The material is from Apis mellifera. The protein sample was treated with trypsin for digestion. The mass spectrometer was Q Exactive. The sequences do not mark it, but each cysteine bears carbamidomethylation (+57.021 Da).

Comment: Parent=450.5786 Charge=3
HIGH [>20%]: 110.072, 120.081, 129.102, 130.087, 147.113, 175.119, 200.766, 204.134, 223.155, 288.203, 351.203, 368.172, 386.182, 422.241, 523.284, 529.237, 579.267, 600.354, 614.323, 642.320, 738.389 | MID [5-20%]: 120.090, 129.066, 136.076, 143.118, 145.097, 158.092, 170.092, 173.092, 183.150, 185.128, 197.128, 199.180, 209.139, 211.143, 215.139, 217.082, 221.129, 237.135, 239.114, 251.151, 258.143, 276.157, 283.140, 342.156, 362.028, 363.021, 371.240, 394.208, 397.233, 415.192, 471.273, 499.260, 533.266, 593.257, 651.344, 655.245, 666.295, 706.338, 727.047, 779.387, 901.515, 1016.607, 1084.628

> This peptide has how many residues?
Its length is 13 residues.

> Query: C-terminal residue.
Lysine [K].

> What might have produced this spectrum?
FTHILSGATAFGK (very strong)

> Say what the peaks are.
110.072 [immonium H], 120.081 [immonium F], 129.066 [int. GA], 129.102 [y1-H2O], 130.087 [y1-NH3], 145.097 [int. AT-CO], 147.113 [y1], 173.092 [int. AT], 204.134 [y2], 221.129 [a2], 223.155 [int. HI-CO], 239.114 [int. TH], 251.151 [int. HI], 258.143 [int. LSG], 351.203 [y3], 368.172 [b3-H2O], 386.182 [b3], 422.241 [y4], 471.273 [a4], 499.260 [b4], 523.284 [y5], 651.344 [y7]

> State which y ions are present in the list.
y1, y2, y3, y4, y5 and y7.

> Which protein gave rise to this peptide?
Electron transfer flavoprotein subunit alpha (551710, A0A7M7RA70), residues 107 to 119.

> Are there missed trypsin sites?
No site was missed.